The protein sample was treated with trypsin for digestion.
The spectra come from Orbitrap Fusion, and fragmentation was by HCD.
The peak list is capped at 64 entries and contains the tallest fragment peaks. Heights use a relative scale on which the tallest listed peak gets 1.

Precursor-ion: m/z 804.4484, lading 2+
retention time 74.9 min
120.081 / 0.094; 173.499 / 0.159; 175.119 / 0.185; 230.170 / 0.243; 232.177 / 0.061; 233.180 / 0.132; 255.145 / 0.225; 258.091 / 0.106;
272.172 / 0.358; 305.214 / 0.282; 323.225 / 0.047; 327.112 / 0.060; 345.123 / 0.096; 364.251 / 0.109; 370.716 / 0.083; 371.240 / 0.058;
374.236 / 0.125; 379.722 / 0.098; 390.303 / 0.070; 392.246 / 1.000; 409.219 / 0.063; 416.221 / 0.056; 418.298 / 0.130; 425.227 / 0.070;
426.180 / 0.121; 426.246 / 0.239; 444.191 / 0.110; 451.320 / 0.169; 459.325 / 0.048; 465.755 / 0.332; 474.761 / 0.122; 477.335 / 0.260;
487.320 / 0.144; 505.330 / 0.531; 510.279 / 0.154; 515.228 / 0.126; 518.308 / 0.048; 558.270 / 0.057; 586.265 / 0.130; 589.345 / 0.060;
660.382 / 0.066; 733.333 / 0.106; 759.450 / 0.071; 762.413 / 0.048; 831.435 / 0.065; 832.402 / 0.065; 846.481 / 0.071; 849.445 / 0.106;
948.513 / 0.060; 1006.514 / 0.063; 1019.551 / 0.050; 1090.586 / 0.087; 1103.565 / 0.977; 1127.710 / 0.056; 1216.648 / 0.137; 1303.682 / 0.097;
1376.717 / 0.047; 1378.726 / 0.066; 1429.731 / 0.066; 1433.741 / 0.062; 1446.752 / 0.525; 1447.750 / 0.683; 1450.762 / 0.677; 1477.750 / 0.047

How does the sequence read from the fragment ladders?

Precursor m/z 804.4484, charge 2+, neutral mass 1606.882 Da.

y ladder from the C-terminus, baseline water + proton = 19.018:
y1 175.119: +156.101 = R
y2 272.172: +97.053 = P
y3 371.240: +99.068 = V
y4 518.308: +147.068 = F
y5 589.345: +71.037 = A
y6 660.382: +71.037 = A
y7 759.450: +99.068 = V
y8 846.481: +87.031 = S
y9 1006.514: +160.033 = C(+57.02)
y10 1103.565: +97.051 = P
y11 1216.648: +113.083 = L/I
Beyond the last y ion, up to the whole peptide (MH+): 391.24 = S with the terminal +304.21

Here is the b series, read from the N-terminus and starting from a proton (1.007):
b1 392.246: +391.239 = S with the terminal +304.21
b2 505.330: +113.084 = L/I
b4 762.413: +257.083 = a gap consistent with C(+57.02) + P, or E + Q
b5 849.445: +87.032 = S
b6 948.513: +99.068 = V
b7 1019.551: +71.038 = A
b8 1090.586: +71.035 = A

Match: (tmtpro)-SIPC(cam)SVAAFVPR, calculated mass 1606.883 Da. The masses do not tell L from I, so that choice is not read from the ladders.

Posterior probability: 99%
Peak annotations: y1 = 175.12, y2 = 272.17, y3 = 371.24, y4 = 518.31, y5 = 589.35, y6 = 660.38, y7 = 759.45, y8 = 846.48, y9 = 1006.51, y10 = 1103.57, y11 = 1216.65, b1 = 392.25, b2 = 505.33, b4 = 762.41, b5 = 849.45, b6 = 948.51, b7 = 1019.55, b8 = 1090.59, y2-NH3 = 255.15, b2-H2O = 487.32, b5-H2O = 831.44, a1 = 364.25, a2 = 477.34, int PC(cam) = 258.09, int PC(cam)S-H2O = 327.11, int PC(cam)S = 345.12, int PC(cam)SV = 444.19, int PC(cam)SVA = 515.23, int PC(cam)SVAA = 586.27, F immonium = 120.08, cleaved tag = 305.21